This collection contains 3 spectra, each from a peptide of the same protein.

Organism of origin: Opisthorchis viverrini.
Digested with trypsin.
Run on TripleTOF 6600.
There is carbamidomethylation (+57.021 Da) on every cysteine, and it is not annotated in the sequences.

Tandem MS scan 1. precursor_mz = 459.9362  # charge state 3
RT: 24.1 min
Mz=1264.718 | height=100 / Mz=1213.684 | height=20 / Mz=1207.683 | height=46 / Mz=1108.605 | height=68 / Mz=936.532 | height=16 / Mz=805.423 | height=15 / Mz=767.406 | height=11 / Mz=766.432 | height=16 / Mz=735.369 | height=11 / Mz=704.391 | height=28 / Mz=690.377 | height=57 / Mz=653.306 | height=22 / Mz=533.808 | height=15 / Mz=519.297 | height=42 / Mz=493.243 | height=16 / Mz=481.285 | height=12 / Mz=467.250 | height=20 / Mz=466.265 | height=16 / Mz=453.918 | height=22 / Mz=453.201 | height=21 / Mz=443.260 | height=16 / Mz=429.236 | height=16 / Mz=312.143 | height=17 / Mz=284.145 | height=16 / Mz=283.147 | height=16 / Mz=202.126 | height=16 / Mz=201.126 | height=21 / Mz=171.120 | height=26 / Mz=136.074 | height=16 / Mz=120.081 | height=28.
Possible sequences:
#1 IGVATGLLNHNLR, probability 0.99
Identified fragments:
mz,ion
481.285,b6-H2O+
519.297,y9++
766.432,y6+
936.532,y8+
1108.605,y10+
1207.683,y11+
1264.718,y12+

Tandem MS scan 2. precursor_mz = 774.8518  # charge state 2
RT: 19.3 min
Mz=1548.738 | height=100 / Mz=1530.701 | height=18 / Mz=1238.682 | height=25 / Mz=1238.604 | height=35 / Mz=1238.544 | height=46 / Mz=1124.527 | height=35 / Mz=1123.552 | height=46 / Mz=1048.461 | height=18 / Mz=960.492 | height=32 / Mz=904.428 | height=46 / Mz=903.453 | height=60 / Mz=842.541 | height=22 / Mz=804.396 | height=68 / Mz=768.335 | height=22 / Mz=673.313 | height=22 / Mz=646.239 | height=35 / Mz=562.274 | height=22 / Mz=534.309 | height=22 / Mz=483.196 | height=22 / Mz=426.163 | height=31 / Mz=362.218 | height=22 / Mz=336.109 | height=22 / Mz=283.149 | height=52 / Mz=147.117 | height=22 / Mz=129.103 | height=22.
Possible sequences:
#1 FYDGYVNQEASQK, probability 0.99
Identified fragments:
mz,ion
129.103,y1-H2O+
147.117,y1+
283.149,a2+
426.163,b3+
483.196,b4+
562.274,y5+
646.239,b5+
673.313,y6-NH3+
804.396,y7+
903.453,y8+
1123.552,y10+
1238.544,y11+

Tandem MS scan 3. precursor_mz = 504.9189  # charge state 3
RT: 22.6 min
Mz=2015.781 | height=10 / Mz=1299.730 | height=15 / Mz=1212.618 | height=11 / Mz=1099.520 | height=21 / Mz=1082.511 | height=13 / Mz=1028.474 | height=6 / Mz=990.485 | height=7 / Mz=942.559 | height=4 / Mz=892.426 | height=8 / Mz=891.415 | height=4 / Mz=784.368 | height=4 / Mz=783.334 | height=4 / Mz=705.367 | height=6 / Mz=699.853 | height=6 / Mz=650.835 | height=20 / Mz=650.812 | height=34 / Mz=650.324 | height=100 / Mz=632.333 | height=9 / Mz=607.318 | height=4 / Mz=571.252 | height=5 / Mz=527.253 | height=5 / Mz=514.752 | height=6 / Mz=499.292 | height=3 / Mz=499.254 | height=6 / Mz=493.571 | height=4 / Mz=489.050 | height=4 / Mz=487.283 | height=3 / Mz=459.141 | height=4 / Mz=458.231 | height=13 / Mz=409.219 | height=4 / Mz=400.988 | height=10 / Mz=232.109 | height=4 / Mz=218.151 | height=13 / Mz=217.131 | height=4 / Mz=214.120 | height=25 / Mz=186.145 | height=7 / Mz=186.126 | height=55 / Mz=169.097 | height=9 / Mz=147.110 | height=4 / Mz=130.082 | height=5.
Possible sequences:
#1 NVSLAHCVDALDAK, probability 0.99
Identified fragments:
mz,ion
130.082,y1-NH3+
147.110,y1+
186.126,a2+
214.120,b2+
218.151,y2+
409.219,int SLAH
499.254,prec-NH3+++
499.292,y5-H2O+
514.752,y9++
632.333,y6+
650.324,y12++
650.835,y12++ isotope
699.853,y13++
891.415,y8+
1028.474,y9+
1082.511,y10-NH3+
1099.520,y10+
1212.618,y11+

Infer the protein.
Very long-chain fatty acid transport protein (T265_10158, A0A074Z3E0).

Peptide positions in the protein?
IGVATGLLNHNLR (154-166), NVSLAHCVDALDAK (167-180), FYDGYVNQEASQK (473-485).

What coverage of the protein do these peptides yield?
Coverage 6% (40/664 residues).